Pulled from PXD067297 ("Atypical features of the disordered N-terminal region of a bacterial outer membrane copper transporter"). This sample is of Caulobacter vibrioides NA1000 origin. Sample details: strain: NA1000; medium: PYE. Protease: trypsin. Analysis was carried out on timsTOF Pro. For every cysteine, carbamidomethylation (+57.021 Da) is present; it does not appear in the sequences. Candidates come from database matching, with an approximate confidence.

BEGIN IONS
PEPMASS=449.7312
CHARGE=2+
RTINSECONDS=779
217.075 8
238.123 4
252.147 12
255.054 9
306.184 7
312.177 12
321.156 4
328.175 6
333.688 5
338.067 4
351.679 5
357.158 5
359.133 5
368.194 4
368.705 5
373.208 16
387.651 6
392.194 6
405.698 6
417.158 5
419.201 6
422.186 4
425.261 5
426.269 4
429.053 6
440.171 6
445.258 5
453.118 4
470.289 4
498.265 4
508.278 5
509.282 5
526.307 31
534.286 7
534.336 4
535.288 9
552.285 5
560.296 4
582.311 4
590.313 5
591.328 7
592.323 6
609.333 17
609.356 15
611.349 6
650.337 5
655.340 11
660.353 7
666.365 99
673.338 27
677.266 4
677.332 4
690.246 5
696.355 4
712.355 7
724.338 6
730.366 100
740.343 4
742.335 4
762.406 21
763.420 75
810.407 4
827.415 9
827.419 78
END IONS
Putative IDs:
1) APGM(ox)TLHR (99%)
PTMs: oxidation on M4
Elemental formula: C37H63N13O11S
Monoisotopic mass: 897.4491 Da
Bonds covered: 7 of 7
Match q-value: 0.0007
Protein: Cytochrome c oxidase subunit 1 (coxA, A0A0H3CDH9)
Taxon: Caulobacter vibrioides
Neutral mass: 897.448 Da
Order not shown by the fragments: none
Peak annotations: {"312.177": "y2", "328.175": "y5-H2O++", "405.698": "y7-NH3++", "425.261": "y3", "509.282": "y4-NH3", "526.307": "y4", "655.340": "y5-H2O", "666.365": "y6-CH4SO", "673.338": "y5", "712.355": "y6-H2O", "724.338": "b7", "730.366": "y6", "763.420": "y7-CH4SO", "810.407": "y7-NH3", "827.419": "y7"}